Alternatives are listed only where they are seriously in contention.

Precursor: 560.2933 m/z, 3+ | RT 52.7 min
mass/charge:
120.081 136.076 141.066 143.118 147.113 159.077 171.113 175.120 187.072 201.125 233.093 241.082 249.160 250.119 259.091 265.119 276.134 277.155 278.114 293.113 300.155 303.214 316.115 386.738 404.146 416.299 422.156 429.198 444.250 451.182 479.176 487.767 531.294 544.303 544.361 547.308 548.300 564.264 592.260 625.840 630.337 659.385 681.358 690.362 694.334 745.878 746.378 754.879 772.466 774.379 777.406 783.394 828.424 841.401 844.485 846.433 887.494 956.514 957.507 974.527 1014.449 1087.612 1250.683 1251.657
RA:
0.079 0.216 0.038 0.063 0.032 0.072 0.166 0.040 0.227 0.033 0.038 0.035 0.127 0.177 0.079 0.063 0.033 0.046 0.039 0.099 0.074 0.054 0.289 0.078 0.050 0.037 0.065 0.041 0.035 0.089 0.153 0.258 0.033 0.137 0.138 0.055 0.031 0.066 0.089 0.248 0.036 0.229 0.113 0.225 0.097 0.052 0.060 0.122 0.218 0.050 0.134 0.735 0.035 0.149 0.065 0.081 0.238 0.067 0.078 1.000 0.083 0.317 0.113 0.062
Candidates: {"IGEEYISDLDQLRK": "99%"}
PTMs: none
Calculated mass: 1677.8574 Da
Precursor error: +0.4 ppm
Intensity explained: 80%
Backbone bonds with an ion: 13 of 13
Protein match: Glycogen phosphorylase, muscle form (PYGM, P00489)
Position in protein: 508-521
Organism: Oryctolagus cuniculus
Measured neutral mass: 1677.858 Da
Explained peaks:
y1 147.113
y2 303.214
y3 416.299
y4 544.361
y5 659.385
y6 772.466
y6++ 386.738
y7 887.494
y7++ 444.250
y8 974.527
y8++ 487.767
y9 1087.612
y10 1250.683
y10++ 625.840
y11++ 690.362
y12++ 754.879
y13++ 783.394
b2 171.113
b3 300.155
b4 429.198
b5 592.260
y8-H2O 956.514
y8-NH3 957.507
y11-H2O++ 681.358
y12-H2O++ 745.878
a2 143.118
a5 564.264
GE-CO internal 159.077
GE internal 187.072
IS internal 201.125
EE-H2O internal 241.082
YI-CO internal 249.160
EE internal 259.091
EY-CO internal 265.119
YI internal 277.155
EY internal 293.113
GEE internal 316.115
EEY-H2O internal 404.146
EEY internal 422.156
GEEY internal 479.176
imm Y 136.076
y12-H2O++ 13C 746.378

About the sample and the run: Taxon: Homo sapiens. The proteins underwent trypsin digestion. MS/MS fragmentation: HCD.